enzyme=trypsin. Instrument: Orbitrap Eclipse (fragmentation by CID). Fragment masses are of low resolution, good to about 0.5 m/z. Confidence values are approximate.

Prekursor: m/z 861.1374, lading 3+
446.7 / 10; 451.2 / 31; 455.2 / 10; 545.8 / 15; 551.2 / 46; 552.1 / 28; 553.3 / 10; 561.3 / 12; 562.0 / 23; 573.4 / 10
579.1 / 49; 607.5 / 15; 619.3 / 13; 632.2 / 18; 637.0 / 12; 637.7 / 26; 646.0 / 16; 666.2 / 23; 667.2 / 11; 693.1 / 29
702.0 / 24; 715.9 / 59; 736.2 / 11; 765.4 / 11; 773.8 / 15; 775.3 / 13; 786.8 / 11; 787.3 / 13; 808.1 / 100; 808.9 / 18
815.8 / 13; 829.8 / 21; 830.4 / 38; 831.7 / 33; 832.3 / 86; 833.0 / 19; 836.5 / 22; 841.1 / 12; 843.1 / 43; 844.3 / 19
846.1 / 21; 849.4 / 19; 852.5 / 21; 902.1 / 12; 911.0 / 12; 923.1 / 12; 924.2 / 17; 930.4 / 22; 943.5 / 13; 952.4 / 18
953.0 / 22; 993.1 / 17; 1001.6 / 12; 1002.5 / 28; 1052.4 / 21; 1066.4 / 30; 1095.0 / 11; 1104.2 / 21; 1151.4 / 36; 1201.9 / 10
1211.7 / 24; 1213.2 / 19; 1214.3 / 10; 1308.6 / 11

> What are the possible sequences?
(tmtpro)-APNGQHVHEGVVESGTVQK(tmtpro)
Reliability: 99%

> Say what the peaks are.
451.2 y1; 573.4 b8++; 579.1 y2; 637.7 b9++; 666.2 b10++; 715.9 b11++; 765.4 b12++; 787.3 y12++; 830.4 b13++; 902.1 b15++; 943.5 b16-H2O++; 952.4 b16++; 1052.4 y7; 1066.4 b18++; 1151.4 y8

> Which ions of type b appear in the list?
b8, b9, b10, b11, b12, b13, b15, b16 and b18.

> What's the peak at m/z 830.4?
The peak at m/z 830.4 is b13++: the first 13 residues (APNGQHVHEGVVE), charge 2+.

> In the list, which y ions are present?
y1, y2, y7, y8 and y12.

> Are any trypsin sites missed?
None present.